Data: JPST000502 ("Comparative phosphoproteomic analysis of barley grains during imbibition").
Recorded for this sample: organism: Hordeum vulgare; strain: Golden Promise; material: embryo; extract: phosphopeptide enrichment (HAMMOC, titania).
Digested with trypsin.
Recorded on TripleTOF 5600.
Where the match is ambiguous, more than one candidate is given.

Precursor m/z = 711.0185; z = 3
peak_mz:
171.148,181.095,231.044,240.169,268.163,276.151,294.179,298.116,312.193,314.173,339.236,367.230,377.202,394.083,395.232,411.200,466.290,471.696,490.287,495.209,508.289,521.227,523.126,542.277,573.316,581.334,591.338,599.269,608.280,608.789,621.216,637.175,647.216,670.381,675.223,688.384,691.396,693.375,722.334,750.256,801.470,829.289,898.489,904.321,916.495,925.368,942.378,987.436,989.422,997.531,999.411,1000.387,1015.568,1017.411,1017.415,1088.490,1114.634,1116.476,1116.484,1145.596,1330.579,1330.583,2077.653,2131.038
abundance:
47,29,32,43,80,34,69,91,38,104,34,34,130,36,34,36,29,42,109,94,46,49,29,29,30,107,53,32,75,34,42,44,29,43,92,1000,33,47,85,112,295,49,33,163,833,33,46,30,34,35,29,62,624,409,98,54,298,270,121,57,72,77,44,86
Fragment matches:
268.163  int(LPG)
276.151  y2
294.179  int(LPT-H2O)
312.193  int(LPT)
314.173  int(VVD)
377.202  y3
490.287  y4
508.289  y9(2+)
523.126  b2
573.316  y5-H2O
591.338  y5
637.175  b3
670.381  y6-H2O
688.384  y6
691.396  y13(2+)
750.256  b4
801.470  y7
829.289  b5-H2O
898.489  y8-H2O
904.321  b6
916.495  y8
989.422  a7
999.411  b7-H2O
1000.387  b7-NH3
1015.568  y9
1017.411  b7
1088.490  a8
1114.634  y10
1116.484  b8
1330.579  b10
2131.038  precursor
Best candidate: NC[Glutathione]NLPGIVVDLPTLTEK, good
Modified residues: glutathionylation on C2 | Chemical formula: C90H151N23O32S2 | Monoisotopic mass: 2130.0337 Da | Precursor mass error: -0.0 ppm | Bonds covered: 13 of 16 | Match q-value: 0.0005 | Observed mass: 2130.034 Da | Stretches of unproven order: N1-C2, P5-G6, E16-K17